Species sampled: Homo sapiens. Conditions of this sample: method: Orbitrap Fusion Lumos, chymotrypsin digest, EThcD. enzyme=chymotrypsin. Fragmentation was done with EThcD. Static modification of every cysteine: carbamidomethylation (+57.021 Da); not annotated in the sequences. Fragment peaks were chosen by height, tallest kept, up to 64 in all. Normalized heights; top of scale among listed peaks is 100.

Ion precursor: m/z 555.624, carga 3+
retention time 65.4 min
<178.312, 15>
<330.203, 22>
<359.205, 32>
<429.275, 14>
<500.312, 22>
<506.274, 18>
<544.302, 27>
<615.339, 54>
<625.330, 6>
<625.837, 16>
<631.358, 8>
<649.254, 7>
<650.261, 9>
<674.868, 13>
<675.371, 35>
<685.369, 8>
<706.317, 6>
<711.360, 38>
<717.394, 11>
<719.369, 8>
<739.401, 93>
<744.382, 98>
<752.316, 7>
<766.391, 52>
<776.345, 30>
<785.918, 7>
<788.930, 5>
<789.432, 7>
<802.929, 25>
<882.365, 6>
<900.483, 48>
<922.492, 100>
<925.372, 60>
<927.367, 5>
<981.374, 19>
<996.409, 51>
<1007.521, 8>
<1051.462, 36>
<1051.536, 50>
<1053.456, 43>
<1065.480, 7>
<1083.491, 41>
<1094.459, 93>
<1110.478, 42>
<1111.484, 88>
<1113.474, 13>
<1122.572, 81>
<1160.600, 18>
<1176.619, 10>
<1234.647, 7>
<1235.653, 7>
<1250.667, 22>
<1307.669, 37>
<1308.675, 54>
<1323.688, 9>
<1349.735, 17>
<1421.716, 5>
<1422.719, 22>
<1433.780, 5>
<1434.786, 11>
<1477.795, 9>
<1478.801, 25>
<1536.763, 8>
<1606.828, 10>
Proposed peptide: LNNFYPREAKVQW (confidence 0.99)
Mods: none | Monoisotopic mass: 1663.8471 Da | Intensity explained: 55% | Order not fixed by the main ion series: L1-N2, Y5-P6
Peak assignments:
<178.312, 15> none
<330.203, 22> none
<359.205, 32> c3
<429.275, 14> none
<500.312, 22> none
<506.274, 18> c4
<544.302, 27> z4
<615.339, 54> z5
<625.330, 6> none
<625.837, 16> c10^2
<631.358, 8> y5
<649.254, 7> none
<650.261, 9> none
<674.868, 13> none
<675.371, 35> c11^2
<685.369, 8> none
<706.317, 6> none
<711.360, 38> z11^2
<717.394, 11> none
<719.369, 8> y11^2
<739.401, 93> c12^2
<744.382, 98> z6
<752.316, 7> none
<766.391, 52> c6
<776.345, 30> none
<785.918, 7> none
<788.930, 5> none
<789.432, 7> none
<802.929, 25> none
<882.365, 6> none
<900.483, 48> z7
<922.492, 100> c7
<925.372, 60> none
<927.367, 5> none
<981.374, 19> none
<996.409, 51> none
<1007.521, 8> none
<1051.462, 36> none
<1051.536, 50> c8
<1053.456, 43> none
<1065.480, 7> none
<1083.491, 41> none
<1094.459, 93> none
<1110.478, 42> none
<1111.484, 88> none
<1113.474, 13> none
<1122.572, 81> c9
<1160.600, 18> z9
<1176.619, 10> y9
<1234.647, 7> none
<1235.653, 7> none
<1250.667, 22> c10
<1307.669, 37> z10
<1308.675, 54> z10+H
<1323.688, 9> y10
<1349.735, 17> c11
<1421.716, 5> z11
<1422.719, 22> z11+H
<1433.780, 5> none
<1434.786, 11> none
<1477.795, 9> c12
<1478.801, 25> none
<1536.763, 8> z12+H
<1606.828, 10> none